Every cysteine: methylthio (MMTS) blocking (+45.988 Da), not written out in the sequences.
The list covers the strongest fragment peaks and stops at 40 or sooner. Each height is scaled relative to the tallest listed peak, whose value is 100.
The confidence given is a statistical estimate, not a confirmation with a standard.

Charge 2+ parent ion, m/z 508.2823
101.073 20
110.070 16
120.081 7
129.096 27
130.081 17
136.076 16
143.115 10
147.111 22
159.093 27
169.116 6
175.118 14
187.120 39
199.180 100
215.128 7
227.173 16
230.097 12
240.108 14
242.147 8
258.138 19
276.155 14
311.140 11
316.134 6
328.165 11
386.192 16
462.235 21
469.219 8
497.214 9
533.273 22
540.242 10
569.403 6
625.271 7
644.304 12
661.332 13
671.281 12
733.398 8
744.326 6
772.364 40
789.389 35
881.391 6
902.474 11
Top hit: LIQQAWEK (very strong)
Calculated monoisotopic mass: 1014.5498 Da
Backbone bonds with an ion: 7 of 7
Taxon: Gallus gallus
Annotated peaks: a2 (199.18), y6-NH3 (772.36), y6 (789.39), immonium W (159.09), y4 (533.27), y1 (147.11), y3 (462.24), b2 (227.17), y6-H2O²⁺ (386.19), y2 (276.16), y5 (661.33), y5-NH3 (644.30), y7 (902.47)

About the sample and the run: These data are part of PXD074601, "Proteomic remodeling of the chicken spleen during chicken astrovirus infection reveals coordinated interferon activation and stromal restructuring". The sample was taken from Gallus gallus. Protease used: trypsin. Instrument of acquisition: Q Exactive.